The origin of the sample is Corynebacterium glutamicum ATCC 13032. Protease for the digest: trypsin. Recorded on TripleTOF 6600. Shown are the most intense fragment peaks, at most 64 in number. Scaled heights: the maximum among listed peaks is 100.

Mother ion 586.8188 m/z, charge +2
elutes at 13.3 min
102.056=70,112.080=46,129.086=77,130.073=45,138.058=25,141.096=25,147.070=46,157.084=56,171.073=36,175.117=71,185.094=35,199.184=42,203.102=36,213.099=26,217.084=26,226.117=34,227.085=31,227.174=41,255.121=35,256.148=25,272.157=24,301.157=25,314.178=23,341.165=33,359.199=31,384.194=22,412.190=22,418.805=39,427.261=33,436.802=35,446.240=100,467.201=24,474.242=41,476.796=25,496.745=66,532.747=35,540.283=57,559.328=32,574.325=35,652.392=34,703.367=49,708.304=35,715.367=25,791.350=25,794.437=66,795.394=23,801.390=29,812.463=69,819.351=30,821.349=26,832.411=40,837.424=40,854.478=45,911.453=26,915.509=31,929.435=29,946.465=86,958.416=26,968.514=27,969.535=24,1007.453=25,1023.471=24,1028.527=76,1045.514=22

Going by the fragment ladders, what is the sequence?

For precursor m/z 586.8188 and charge 2+: neutral mass 1171.623 Da.

Series: y; read from: C-terminus; start: water plus a proton (19.018):
y1 175.117: +156.099 = R
y3 359.199: +184.082 = a mass that would fit P + S
y4 446.240: +87.041 = S
y5 574.325: +128.085 = K
y6 703.367: +129.042 = E
y7 832.411: +129.044 = E
y8 946.465: +114.054 = N
Beyond the last y ion, up to the whole peptide (MH+): 226.17 = a gap consistent with L/I + L/I

That gives <gap 226.17>NEEKS<gap 184.082>R; these steps do not settle the rest.

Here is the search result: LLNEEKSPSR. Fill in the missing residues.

- LL: calculated 226.168, observed 226.17
- PS: calculated 184.085, observed 184.082
Its calculated mass is 1171.620 Da, and the precursor gives 1171.623.

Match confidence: 0.99
Annotation:
  102.056 E immonium
  175.117 y1
  199.184 a2
  227.174 b2
  359.199 y3
  446.240 y4
  574.325 y5
  703.367 y6
  832.411 y7
  929.435 y8-17
  946.465 y8